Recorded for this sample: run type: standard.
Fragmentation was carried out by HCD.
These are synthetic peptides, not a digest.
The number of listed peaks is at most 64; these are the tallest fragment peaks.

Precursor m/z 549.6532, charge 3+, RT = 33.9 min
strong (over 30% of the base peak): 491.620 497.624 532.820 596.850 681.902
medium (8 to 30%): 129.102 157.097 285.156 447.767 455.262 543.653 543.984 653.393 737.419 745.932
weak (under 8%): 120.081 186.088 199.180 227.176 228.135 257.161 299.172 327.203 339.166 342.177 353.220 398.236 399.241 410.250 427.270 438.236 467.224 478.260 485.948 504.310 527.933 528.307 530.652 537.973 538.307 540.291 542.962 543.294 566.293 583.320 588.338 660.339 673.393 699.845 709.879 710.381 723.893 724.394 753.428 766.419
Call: GVQGLQGLPGPRGVVGR [99%]
PTMs: none
Molecular formula: C71H123N25O20
Mass error: +0.1 ppm
Explained intensity: 87%
Neutral mass: 1645.938 Da
Order not shown by the fragments: G1-V2, G10-R17
Peak assignments:
| m/z | ion |
|---|---|
| 129.10 | a2 |
| 157.10 | b2 |
| 186.09 | QG internal |
| 228.14 | VQ internal |
| 257.16 | a3 |
| 285.16 | b3 |
| 299.17 | QGL internal |
| 342.18 | b4 |
| 399.24 | y8 2+ |
| 410.25 | PRGV internal |
| 427.27 | a5 |
| 438.24 | b5-NH3 |
| 447.77 | y9 2+ |
| 455.26 | b5 |
| 497.62 | y15 3+ |
| 504.31 | y10 2+ |
| 532.82 | y11 2+ |
| 543.65 | parent-H2O 3+ |
| 543.98 | parent-NH3 3+ |
| 566.29 | b6-NH3 |
| 583.32 | b6 |
| 588.34 | y12-NH3 2+ |
| 596.85 | y12 2+ |
| 653.39 | y13 2+ |
| 673.39 | y14-NH3 2+ |
| 681.90 | y14 2+ |
| 737.42 | y15-NH3 2+ |
| 745.93 | y15 2+ |
| 753.43 | b8 |